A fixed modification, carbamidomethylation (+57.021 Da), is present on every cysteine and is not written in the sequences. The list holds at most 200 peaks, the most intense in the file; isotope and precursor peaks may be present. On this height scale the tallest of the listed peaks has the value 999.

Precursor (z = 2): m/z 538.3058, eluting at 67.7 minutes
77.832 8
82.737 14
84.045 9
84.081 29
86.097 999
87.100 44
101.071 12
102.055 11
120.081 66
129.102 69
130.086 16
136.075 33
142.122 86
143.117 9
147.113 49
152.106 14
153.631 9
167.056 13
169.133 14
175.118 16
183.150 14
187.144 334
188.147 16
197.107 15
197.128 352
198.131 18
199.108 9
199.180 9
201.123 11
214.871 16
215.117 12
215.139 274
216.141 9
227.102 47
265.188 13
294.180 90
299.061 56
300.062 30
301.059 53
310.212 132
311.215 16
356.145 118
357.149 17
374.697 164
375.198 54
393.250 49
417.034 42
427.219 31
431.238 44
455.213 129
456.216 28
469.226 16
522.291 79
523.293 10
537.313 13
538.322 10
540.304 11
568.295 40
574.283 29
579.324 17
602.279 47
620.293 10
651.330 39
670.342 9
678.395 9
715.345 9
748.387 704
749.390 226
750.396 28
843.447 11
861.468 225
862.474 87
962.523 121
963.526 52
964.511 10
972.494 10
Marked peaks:
* 147.113 = y1
* 294.180 = y2
* 393.250 = y3
* 522.291 = y4
* 651.330 = y5
* 748.387 = y6
* 374.697 = y6++
* 861.468 = y7
* 431.238 = y7++
* 962.523 = y8
* 215.139 = b2
* 129.102 = y1-H2O
* 130.086 = y1-NH3
* 197.128 = b2-H2O
* 310.212 = b3-H2O
* 187.144 = a2
* 199.108 = PE-CO internal
* 227.102 = PE internal
* 356.145 = PEE internal
* 455.213 = PEEV internal
* 469.226 = LPEE internal
* 602.279 = PEEVF internal
* 84.045 = Imm-E-H2O
* 84.081 = Imm-K-NH3
* 86.097 = Imm-L/I
* 102.055 = Imm-E
* 120.081 = Imm-F
* 87.100 = Imm-L/I isotope
* 188.147 = a2 isotope
* 198.131 = b2-H2O isotope
* 216.141 = b2 isotope
* 311.215 = b3-H2O isotope
* 357.149 = PEE internal isotope
* 375.198 = y6++ isotope
* 456.216 = PEEV internal isotope
* 523.293 = y4 isotope
* 749.390 = y6 isotope
* 750.396 = y6 2nd isotope
* 862.474 = y7 isotope
* 963.526 = y8 isotope
Plausible peptides: {"ITLPEEVFK": "99%"}
Modified residues: none
Molecular formula: C51H82N10O15
Monoisotopic mass: 1074.5961 Da
Precursor error: +0.9 ppm
Intensity explained: 87%
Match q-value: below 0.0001
Protein match: Dipeptidyl peptidase 3 (100117644, A0A7M7H393)
Protein positions: 285-293
Taxon: Nasonia vitripennis
Residues whose order the peaks leave open: none

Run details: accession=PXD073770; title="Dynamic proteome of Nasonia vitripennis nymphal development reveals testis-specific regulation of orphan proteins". In terms of species, the sample is from Nasonia vitripennis. The peptides result from digestion with trypsin. Acquisition was done on Q Exactive HF.